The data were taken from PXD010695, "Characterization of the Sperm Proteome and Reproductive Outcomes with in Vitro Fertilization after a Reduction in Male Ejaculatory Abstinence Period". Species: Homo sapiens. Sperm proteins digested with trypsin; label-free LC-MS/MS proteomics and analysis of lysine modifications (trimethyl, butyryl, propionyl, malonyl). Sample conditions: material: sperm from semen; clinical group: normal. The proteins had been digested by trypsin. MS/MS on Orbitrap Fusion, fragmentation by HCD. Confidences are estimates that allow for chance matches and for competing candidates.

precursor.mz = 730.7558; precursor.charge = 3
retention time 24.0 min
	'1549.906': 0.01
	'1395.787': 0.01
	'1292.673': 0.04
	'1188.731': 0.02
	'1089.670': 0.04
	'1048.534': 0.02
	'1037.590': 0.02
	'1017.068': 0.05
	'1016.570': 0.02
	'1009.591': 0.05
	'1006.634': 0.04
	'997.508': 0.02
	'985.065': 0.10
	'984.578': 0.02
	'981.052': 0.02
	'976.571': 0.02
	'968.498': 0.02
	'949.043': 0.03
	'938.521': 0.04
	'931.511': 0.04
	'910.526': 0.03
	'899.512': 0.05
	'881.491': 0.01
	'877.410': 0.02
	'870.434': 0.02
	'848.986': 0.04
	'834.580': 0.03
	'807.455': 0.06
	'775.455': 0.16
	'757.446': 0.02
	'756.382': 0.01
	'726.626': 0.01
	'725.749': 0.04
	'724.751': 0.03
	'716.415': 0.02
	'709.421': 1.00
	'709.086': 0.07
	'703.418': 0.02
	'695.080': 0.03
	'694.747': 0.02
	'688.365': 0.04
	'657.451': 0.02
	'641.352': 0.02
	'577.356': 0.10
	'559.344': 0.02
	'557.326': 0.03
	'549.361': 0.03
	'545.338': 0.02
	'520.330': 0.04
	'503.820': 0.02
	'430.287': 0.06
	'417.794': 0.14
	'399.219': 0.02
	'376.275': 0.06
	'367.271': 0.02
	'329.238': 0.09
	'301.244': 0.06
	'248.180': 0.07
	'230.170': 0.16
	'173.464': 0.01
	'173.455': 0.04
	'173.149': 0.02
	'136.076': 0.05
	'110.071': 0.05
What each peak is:
376.275 → y1+ +K[TMT6plex]
367.271 → y2++ +K[TMT6plex]
834.580 → y3+ +T
417.794 → y3++
1006.634 → y5+ +GD
503.820 → y5++
807.455 → y10++
931.511 → y12++ +TF
329.238 → b1+ +[TMT6plex]-V
430.287 → b2+ +T
577.356 → b3+ +F
775.455 → b5+ +PT
938.521 → b6+ +Y
1037.590 → b7+ +V
1089.670 → y6-CH4SO+
1188.731 → y7-CH4SO+
1549.906 → y10-CH4SO+
899.512 → y12-CH4SO++
559.344 → b3-H2O+
757.446 → b5-H2O+
1292.673 → b10-CH4SO+
301.244 → a1+
549.361 → a3+
910.526 → a6+
1009.591 → a7+
709.421 → precursor-CH4SO+++
724.751 → precursor-H2O+++
136.076 → imm(Y)
230.170 → tag ion
Likeliest peptide: [TMT6plex]-VTFPTYVM[Oxidation]GDTK[TMT6plex]K[TMT6plex], probability 99%
Molecular formula: C92[13C]12H167N18[15N]3O27S; Calculated mass: 2189.2375 Da; Mass error: +3.7 ppm; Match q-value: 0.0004; Protein: Isoform 3 of Calcium-binding tyrosine phosphorylation-regulated protein (CABYR, O75952-3); Precursor neutral mass: 2189.246 Da